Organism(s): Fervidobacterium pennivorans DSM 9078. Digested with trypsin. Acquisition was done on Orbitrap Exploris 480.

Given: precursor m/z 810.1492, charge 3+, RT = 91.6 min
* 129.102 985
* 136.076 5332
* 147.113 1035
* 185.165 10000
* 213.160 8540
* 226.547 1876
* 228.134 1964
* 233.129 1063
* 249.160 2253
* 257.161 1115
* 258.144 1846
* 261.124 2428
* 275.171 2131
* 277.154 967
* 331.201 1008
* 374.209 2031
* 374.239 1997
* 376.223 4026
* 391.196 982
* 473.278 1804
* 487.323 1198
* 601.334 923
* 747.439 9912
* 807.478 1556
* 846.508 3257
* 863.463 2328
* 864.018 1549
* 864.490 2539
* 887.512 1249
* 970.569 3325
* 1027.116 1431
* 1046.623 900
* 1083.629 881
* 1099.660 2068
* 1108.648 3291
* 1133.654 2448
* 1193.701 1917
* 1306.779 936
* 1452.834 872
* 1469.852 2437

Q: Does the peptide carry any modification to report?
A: No modification to report.

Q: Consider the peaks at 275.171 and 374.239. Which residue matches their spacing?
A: That is a gap of 99.068, so it matches valine (V) (residue mass 99.068).

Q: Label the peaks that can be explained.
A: 129.102 = y1-H2O | 136.076 = immonium Y | 147.113 = y1 | 185.165 = a2 | 213.160 = b2 | 228.134 = internal-IN | 233.129 = internal-PY-CO | 249.160 = internal-YI-CO | 257.161 = y2-H2O | 258.144 = y2-NH3 | 261.124 = internal-PY | 275.171 = y2 | 277.154 = internal-YI | 374.209 = internal-PYI | 374.239 = y3 | 376.223 = b3 | 391.196 = internal-YIN | 473.278 = internal-IVPY | 487.323 = y4 | 601.334 = internal-PYIVQ | 747.439 = y6 | 807.478 = y14++ | 846.508 = y7 | 864.018 = y15++ | 970.569 = y17++ | 1027.116 = y18++ | 1046.623 = y9 | 1099.660 = b9 | 1108.648 = y19++ | 1133.654 = y10 | 1469.852 = b13

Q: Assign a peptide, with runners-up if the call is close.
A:
#1 IVYINVIRQPVSSIVPYIVQK - 99%

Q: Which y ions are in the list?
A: y1, y2, y3, y4, y6, y7, y9, y10, y14, y15, y17, y18 and y19.